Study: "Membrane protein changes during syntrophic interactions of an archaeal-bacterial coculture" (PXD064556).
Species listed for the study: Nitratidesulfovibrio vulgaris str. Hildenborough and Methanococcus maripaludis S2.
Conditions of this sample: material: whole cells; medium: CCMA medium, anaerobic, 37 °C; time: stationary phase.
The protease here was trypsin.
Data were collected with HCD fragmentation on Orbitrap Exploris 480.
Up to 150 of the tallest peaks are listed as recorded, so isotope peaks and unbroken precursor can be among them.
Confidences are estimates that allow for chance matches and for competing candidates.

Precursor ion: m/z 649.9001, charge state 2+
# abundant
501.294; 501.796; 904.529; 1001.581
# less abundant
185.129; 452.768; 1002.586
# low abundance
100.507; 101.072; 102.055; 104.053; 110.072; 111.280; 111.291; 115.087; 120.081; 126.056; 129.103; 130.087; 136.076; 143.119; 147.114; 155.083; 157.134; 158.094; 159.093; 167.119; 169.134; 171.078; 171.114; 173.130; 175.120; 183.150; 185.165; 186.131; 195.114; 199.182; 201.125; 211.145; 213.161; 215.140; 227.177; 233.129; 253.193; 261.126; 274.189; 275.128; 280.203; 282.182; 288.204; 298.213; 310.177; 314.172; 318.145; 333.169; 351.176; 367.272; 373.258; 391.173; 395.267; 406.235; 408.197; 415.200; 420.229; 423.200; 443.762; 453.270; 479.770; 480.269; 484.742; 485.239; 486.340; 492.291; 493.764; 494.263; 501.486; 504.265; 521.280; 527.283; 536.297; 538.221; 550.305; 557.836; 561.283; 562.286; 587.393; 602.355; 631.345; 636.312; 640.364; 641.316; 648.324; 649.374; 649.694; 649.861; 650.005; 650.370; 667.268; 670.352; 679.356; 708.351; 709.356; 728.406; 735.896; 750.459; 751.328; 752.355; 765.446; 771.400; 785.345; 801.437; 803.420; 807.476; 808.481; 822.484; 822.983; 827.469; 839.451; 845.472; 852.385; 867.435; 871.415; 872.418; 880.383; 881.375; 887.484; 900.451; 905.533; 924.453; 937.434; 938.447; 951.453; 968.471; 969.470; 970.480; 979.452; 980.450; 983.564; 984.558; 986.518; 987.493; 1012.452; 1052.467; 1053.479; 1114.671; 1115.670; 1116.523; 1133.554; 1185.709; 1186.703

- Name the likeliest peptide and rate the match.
  IALPPGYTLVVR
Posterior probability: 0.99

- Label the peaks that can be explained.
  136.076 is Imm-Y, 155.083 is PG internal, 157.134 is a2, 158.094 is y1-NH3, 167.119 is b2-H2O, 175.120 is y1, 183.150 is LP-CO internal, 185.129 is b2, 185.165 is LV-CO internal, 186.131 is b2 isotope, 195.114 is PP internal, 211.145 is LP internal, 213.161 is LV internal, 215.140 is TL internal, 274.189 is y2, 280.203 is b3-H2O, 282.182 is ALP internal, 298.213 is b3, 318.145 is PGY internal, 367.272 is a4, 373.258 is y3, 395.267 is b4, 415.200 is PPGY internal, 443.762 is y8-H2O 2+, 452.768 is y8 2+, 453.270 is y8 2+ isotope, 486.340 is y4, 492.291 is y9-H2O 2+, 501.294 is y9 2+, 501.796 is y9 2+ isotope, 557.836 is y10 2+, 587.393 is y5, 631.345 is PGYTLV internal, 750.459 is y6, 807.476 is y7, 808.481 is y7 isotope, 904.529 is y8, 905.533 is y8 isotope, 983.564 is y9-H2O, 984.558 is y9-NH3, 1001.581 is y9, 1002.586 is y9 isotope, 1114.671 is y10, 1115.670 is y10 isotope, 1185.709 is y11, 1186.703 is y11 isotope

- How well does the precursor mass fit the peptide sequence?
  The error is +7.6 ppm, given a calculated m/z of 649.8952.

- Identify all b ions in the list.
  b2, b3 and b4.